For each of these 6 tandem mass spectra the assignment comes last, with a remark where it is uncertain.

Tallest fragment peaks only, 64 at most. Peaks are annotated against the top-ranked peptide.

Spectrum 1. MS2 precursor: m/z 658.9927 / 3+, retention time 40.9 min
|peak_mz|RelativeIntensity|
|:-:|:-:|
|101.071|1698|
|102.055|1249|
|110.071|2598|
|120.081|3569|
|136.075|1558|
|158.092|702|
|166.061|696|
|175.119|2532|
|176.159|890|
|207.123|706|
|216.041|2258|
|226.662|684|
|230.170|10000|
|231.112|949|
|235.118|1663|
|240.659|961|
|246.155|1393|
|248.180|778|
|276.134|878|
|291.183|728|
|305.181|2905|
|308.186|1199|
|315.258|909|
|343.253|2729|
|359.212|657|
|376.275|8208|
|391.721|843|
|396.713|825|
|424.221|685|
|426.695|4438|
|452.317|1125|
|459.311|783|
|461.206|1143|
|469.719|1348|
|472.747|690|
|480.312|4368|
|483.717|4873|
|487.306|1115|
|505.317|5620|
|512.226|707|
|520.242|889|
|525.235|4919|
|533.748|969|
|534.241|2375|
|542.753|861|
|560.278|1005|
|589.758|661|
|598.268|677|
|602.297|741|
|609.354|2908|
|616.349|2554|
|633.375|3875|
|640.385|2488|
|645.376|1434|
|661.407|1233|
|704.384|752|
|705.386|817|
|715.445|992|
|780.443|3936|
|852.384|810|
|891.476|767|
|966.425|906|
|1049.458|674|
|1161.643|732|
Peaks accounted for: {"y1 +K[+229.1629]": 376.275, "y2 +E": 505.317, "y3 +Q": 633.375, "y4 +F": 780.443, "b1 +[+229.1629]-L": 343.253, "b2 +H": 480.312, "b2++": 240.659, "b3 +E": 609.354, "b3++": 305.181, "b4 +Y[+79.9663]": 852.384, "b4++": 426.695, "b5 +N": 966.425, "b5++": 483.717, "b6++ +T": 534.241, "b7++ +Q": 598.268, "y2-H2O": 487.306, "y3-NH3": 616.349, "y3-H2O++": 308.186, "y5-NH3": 891.476, "b6-H2O": 1049.458, "b6-H2O++": 525.235, "b7-NH3++": 589.758, "a1": 315.258, "a2": 452.317, "internal-QF": 276.134, "immonium Q": 101.071, "immonium E": 102.055, "immonium H": 110.071, "immonium F": 120.081, "immonium Y": 136.075, "immonium Y(ph)": 216.041, "whole tag": 230.170}
Peptide: [+229.1629]-LHEY[+79.9663]NTQFQEK[+229.1629]
Posterior probability: 99%

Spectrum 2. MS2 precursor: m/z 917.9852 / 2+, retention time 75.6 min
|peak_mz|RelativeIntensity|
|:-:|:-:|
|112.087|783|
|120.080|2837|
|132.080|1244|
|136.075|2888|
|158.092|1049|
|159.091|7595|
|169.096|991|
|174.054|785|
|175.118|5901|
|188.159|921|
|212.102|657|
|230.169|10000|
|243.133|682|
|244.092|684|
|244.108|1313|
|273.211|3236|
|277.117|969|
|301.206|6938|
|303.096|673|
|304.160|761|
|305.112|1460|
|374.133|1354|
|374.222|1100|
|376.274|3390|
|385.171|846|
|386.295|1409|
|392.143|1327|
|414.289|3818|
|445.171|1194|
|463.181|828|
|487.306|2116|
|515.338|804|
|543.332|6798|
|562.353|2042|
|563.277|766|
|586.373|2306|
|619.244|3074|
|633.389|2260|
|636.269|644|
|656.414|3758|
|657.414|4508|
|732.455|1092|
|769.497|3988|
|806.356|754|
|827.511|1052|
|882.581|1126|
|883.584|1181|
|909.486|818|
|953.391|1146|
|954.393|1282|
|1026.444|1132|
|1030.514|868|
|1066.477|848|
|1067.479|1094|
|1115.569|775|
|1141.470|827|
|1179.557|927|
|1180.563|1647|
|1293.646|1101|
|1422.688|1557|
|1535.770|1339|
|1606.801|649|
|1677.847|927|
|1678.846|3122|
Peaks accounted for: {"y1 +R": 175.118, "y2 +E": 304.160, "y4 +W[+31.9898]N": 636.269, "y7 +STE": 953.391, "y8 +I": 1066.477, "y9 +L": 1179.557, "b1 +[+229.1629]-A": 301.206, "b2 +I": 414.289, "b3 +E": 543.332, "b4 +I": 656.414, "b5 +L": 769.497, "b6 +I": 882.581, "y1-NH3": 158.092, "y4-NH3": 619.244, "a1": 273.211, "a2": 386.295, "a3": 515.338, "internal-IE": 243.133, "internal-NE": 244.092, "immonium R-NH3": 112.087, "immonium W": 159.091, "whole tag": 230.169, "b6 isotope": 883.584, "y7 isotope": 954.393, "y8 isotope": 1067.479}
Peptide: [+229.1629]-AIEILISTEW[+31.9898]NER
Posterior probability: 90%

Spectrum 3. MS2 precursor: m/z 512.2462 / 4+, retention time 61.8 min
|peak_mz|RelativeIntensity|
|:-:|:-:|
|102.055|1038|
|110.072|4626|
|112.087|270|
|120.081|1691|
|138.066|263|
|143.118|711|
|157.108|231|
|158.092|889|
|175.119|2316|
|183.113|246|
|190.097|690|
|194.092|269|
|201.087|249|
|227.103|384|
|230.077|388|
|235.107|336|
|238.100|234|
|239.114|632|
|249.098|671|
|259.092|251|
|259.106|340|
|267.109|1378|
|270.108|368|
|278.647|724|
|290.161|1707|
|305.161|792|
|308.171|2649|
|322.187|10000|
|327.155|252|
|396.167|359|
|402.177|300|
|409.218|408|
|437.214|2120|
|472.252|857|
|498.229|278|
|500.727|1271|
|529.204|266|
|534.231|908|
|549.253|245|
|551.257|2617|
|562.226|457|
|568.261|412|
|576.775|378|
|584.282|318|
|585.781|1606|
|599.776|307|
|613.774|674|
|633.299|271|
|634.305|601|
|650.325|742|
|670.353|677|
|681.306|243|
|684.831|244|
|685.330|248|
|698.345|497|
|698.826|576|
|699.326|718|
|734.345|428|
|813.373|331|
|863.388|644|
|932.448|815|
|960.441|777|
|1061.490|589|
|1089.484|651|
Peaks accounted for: {"y1 +R": 175.119, "y2 +F": 322.187, "y4 +ND": 551.257, "y5 +V": 650.325, "b3 +GLH": 308.171, "b4 +E": 437.214, "b5 +F": 584.282, "b10++": 585.781, "b11++ +P": 634.305, "b12++ +E": 698.826, "y1-H2O": 157.108, "y1-NH3": 158.092, "y2-NH3": 305.161, "y4-NH3": 534.231, "y5-NH3": 633.299, "b3-H2O": 290.161, "b10-H2O++": 576.775, "a2": 143.118, "a4": 409.218, "internal-PE": 227.103, "internal-ND": 230.077, "internal-HE-CO": 239.114, "internal-HE-H2O": 249.098, "internal-HE": 267.109, "internal-DSLR": 472.252, "internal-RDPE": 498.229, "internal-HEFD": 529.204, "immonium E": 102.055, "immonium H": 110.072, "immonium R-NH3": 112.087, "immonium F": 120.081, "b12++ isotope": 699.326}
Peptide: GLHEFDSLRDPEVNDFR
Posterior probability: 99%

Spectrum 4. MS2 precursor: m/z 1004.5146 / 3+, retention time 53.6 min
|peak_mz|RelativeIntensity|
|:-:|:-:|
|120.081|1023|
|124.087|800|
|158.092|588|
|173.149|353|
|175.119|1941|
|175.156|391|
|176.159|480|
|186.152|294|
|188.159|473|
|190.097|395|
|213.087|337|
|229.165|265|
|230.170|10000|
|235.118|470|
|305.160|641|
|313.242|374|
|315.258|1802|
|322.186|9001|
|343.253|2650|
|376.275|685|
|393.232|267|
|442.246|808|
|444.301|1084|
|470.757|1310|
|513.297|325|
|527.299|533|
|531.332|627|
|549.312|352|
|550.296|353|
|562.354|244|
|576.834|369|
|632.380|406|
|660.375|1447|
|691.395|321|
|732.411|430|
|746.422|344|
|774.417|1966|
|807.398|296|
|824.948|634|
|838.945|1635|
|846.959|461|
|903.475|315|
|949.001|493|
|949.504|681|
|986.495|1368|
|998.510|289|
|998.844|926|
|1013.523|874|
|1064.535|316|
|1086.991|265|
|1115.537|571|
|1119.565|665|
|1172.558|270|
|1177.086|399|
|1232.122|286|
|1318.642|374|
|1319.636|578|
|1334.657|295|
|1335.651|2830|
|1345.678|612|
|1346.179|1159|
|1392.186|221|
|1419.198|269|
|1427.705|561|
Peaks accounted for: {"y1 +R": 175.119, "y2 +F": 322.186, "y4 +LN[+0.9840]": 550.296, "y6 +QE": 807.398, "y9 +GTV": 1064.535, "y12 +PSS": 1335.651, "y13++ +K[+229.1629]": 846.959, "y15++ +GF": 949.001, "y16++ +E": 1013.523, "y18++ +PD": 1119.565, "b1 +[+229.1629]-I": 343.253, "b2 +T": 444.301, "b3 +S": 531.332, "b4 +E": 660.375, "b5 +N": 774.417, "b7 +PD": 986.495, "b8 +E": 1115.537, "b9 +G": 1172.558, "b10 +F": 1319.636, "b11++ +K[+229.1629]": 838.945, "b21++": 1345.678, "y1-NH3": 158.092, "y2-NH3": 305.160, "a1": 315.258, "a4": 632.380, "a5": 746.422, "p-H2O+++": 998.510, "p-NH3+++": 998.844, "internal-PD": 213.087, "internal-GFK[+229.1629]": 562.354, "internal-EGFK[+229.1629]": 691.395, "internal-PDEGFK[+229.1629]": 903.475, "immonium F": 120.081, "whole tag": 230.170, "y15++ isotope": 949.504, "b21++ isotope": 1346.179}
Peptide: [+229.1629]-ITSENPDEGFK[+229.1629]PSSGTVQELN[+0.9840]FR
Posterior probability: 98%

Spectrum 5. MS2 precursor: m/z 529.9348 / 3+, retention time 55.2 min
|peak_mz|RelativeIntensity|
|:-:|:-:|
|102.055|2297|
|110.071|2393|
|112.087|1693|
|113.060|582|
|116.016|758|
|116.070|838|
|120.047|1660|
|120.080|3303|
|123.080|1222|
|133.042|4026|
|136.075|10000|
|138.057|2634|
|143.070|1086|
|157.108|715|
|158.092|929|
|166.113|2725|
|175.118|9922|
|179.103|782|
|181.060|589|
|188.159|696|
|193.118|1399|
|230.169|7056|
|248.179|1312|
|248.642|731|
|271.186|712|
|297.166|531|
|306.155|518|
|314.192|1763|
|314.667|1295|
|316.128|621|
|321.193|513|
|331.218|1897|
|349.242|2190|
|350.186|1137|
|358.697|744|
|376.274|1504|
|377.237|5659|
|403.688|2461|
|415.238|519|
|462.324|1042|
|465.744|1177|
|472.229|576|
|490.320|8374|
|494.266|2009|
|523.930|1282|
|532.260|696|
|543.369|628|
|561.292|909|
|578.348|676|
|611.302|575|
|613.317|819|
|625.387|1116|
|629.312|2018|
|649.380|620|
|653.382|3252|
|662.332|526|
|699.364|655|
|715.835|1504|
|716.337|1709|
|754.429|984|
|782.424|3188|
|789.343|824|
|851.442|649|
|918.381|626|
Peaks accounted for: {"y1 +R": 175.118, "y2 +R": 331.218, "y2++": 166.113, "y5++ +C[+57.0215]PW[+31.9898]": 403.688, "b1 +[+229.1629]-F": 377.237, "b2 +L": 490.320, "b3 +Y": 653.382, "b4 +E": 782.424, "y1-H2O": 157.108, "y1-NH3": 158.092, "y2-NH3": 314.192, "y3-NH3": 532.260, "y4-NH3": 629.312, "y5-NH3": 789.343, "y6-NH3": 918.381, "a1": 349.242, "a2": 462.324, "a3": 625.387, "a4": 754.429, "p-H2O+++": 523.930, "internal-PW[+31.9898]": 316.128, "internal-PW[+31.9898]R": 472.229, "immonium E": 102.055, "immonium R-NH3": 112.087, "immonium F": 120.080, "immonium C(cam)": 133.042, "immonium Y": 136.075, "whole tag": 230.169}
Peptide: [+229.1629]-FLYEC[+57.0215]PW[+31.9898]RR
Posterior probability: 90%

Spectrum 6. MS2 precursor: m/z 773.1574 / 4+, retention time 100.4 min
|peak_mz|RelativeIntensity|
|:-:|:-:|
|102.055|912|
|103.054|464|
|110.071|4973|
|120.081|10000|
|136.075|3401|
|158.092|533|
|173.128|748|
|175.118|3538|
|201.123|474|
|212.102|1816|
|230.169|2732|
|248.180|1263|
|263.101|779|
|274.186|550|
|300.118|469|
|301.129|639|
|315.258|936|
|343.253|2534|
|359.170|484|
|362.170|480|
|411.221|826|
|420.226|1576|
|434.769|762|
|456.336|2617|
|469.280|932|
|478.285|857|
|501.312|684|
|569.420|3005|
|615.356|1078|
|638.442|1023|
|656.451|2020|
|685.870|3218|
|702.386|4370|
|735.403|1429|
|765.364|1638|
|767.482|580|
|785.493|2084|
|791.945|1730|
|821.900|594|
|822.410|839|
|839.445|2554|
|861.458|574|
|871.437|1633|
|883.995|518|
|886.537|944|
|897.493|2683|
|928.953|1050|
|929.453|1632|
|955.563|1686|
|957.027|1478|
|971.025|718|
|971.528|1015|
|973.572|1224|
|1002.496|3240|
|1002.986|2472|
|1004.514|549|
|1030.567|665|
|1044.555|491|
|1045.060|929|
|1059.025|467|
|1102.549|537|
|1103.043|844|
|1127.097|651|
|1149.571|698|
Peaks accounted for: no assignments
Peptide: unknown

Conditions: Origin (species): Mus musculus. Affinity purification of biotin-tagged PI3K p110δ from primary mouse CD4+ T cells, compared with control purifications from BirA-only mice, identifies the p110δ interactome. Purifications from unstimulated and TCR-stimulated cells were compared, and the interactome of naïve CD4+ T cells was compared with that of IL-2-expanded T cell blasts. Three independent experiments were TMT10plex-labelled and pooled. Sample details: material: CD4+ T cell blasts; extract: streptavidin affinity purification; mixed: p110δ-AviTag vs control pull-down, unstimulated vs TCR-stimulated. Digestion of the proteins employed trypsin. Mass spectrometer: Q Exactive Plus. Fragmentation method: HCD.